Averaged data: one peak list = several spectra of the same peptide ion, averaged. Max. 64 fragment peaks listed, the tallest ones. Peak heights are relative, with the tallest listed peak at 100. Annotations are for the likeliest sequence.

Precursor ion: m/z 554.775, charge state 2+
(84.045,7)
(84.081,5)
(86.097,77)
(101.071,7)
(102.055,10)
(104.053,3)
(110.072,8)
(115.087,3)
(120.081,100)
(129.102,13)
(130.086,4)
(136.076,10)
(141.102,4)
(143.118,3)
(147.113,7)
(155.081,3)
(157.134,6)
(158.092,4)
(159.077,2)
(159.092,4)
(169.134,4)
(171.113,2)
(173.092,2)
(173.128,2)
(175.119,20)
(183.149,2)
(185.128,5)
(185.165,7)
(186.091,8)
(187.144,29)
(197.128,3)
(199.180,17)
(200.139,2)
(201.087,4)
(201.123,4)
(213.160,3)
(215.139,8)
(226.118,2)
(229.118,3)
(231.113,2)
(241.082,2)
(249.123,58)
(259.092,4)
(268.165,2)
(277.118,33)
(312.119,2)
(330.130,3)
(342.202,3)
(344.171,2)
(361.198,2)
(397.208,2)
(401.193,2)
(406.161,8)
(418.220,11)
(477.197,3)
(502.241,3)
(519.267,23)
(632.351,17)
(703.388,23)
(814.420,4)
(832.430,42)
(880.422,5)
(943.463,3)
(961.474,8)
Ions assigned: y_1 (175.12) | y_2 (361.20) | y_3 (418.22) | y_4 (519.27) | y_5 (632.35) | y_6 (703.39) | y_7 (832.43) | y_8 (961.47) | b_2 (277.12) | b_3 (406.16) | b_4 (477.20) | y_1-NH3 (158.09) | y_2-NH3 (344.17) | y_3-NH3 (401.19) | y_4-NH3 (502.24) | y_7-H2O (814.42) | y_8-H2O (943.46) | a_2 (249.12) | AL-CO internal (157.13) | TG internal (159.08) | EA-CO internal (173.09) | AL internal (185.13) | LT-CO internal (187.14) | LT-H2O internal (197.13) | EA internal (201.09) | LT internal (215.14) | EE-H2O internal (241.08) | EE internal (259.09) | EEA-H2O internal (312.12) | EEA internal (330.13) | imm E-H2O (84.05) | imm L/I (86.10) | imm E (102.06) | imm F (120.08) | imm W (159.09)
Best hit: FEEALTGWR
How sure: confident
Other possibilities: none in contention
PTMs: none | Intensity explained: 79% | Cleavages seen: 8 of 8 | Protein: Transcriptional regulatory protein DcuR (dcuR, P0AD01) | Protein positions: 113-121 | Residues the ladder does not order: none

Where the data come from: Sample origin: Escherichia coli. Fragmentation | HCD.